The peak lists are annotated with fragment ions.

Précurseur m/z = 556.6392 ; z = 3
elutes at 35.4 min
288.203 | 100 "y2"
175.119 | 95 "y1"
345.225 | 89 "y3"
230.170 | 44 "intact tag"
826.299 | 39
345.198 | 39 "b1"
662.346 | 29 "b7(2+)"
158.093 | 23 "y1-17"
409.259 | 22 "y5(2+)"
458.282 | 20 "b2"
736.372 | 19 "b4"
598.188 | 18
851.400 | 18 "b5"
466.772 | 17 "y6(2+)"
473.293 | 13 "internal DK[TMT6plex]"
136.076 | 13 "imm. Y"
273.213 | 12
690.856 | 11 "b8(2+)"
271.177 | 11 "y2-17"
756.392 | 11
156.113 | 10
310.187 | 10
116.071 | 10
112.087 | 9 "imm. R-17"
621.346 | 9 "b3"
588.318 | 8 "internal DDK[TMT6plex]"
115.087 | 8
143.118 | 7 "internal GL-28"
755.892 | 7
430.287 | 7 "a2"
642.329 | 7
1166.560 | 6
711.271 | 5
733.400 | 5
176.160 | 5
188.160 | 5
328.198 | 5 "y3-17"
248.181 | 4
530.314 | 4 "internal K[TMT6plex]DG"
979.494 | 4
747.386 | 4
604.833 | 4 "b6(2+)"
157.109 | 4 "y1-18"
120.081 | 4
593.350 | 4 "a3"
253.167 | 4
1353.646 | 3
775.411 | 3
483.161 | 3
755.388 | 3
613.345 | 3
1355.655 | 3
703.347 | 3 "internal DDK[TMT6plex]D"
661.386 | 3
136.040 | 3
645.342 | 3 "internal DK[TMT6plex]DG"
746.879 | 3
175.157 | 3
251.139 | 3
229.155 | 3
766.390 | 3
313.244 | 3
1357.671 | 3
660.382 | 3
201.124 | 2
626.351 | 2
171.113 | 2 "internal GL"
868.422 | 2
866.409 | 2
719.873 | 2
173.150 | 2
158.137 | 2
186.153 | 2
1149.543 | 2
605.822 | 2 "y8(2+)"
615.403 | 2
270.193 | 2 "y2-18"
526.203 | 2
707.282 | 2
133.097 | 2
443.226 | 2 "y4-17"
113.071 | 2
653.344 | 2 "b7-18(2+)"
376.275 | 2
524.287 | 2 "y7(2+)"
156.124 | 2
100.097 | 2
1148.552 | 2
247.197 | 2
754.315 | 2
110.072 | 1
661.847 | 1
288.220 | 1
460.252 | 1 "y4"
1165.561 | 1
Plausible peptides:
- [TMT6plex]-DLYDDK[TMT6plex]DGLR	99%
Modifications: a TMT 6/10/11-plex tag on the N-terminus and a TMT 6/10/11-plex tag on K6 | Chemical formula: C67[13C]8H120N16[15N]2O24 | Matched intensity: 70% | Source protein: Splicing factor 3A subunit 3 (Sf3a3, Q9D554) | Taxon: Mus musculus

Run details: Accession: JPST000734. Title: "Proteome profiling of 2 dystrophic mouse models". Species of origin: Mus musculus. Conditions of this sample: strain: C57BL/6 background; material: tibialis anterior muscle; health: mixed: healthy and Duchenne muscular dystrophy models; multiplexed genotypes: wild type, mdx, mdx52 (3 mice each); fraction: IEF fraction 22. The proteins underwent trypsin digestion. Mass spectrometer: Q Exactive. Fragmentation method: HCD.